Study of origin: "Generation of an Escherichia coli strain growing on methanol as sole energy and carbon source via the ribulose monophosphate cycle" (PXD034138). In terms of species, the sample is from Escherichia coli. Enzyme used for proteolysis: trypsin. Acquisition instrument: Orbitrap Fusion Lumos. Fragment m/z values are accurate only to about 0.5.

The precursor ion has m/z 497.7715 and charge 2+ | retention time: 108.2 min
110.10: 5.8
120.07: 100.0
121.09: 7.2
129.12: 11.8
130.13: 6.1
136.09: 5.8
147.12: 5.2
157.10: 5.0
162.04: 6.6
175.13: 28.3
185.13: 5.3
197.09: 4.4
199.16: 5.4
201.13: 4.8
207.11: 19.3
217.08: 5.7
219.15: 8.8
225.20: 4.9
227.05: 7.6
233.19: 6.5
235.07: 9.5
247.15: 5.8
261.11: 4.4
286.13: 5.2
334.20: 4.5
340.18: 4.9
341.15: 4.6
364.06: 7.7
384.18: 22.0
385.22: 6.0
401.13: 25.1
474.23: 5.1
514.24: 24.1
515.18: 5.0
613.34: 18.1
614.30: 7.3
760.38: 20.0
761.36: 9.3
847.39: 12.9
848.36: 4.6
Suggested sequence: FSFVIPER
How sure: 99%
Competing matches: nothing close
Intensity explained: 51%
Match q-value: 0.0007
Taxon: Escherichia coli
Precursor neutral mass: 993.528 Da
Order taken from the database: P6-E7
Assigned peaks:
157.10 → y1-H2O
175.13 → y1
207.11 → a2
217.08 → b2-H2O
235.07 → b2
286.13 → y2-H2O
364.06 → b3-H2O
384.18 → y3-NH3
385.22 → y3-NH3 M+1
401.13 → y3
514.24 → y4
515.18 → y4 M+1
613.34 → y5
614.30 → y5 M+1
760.38 → y6
761.36 → y6 M+1
847.39 → y7
848.36 → y7 M+1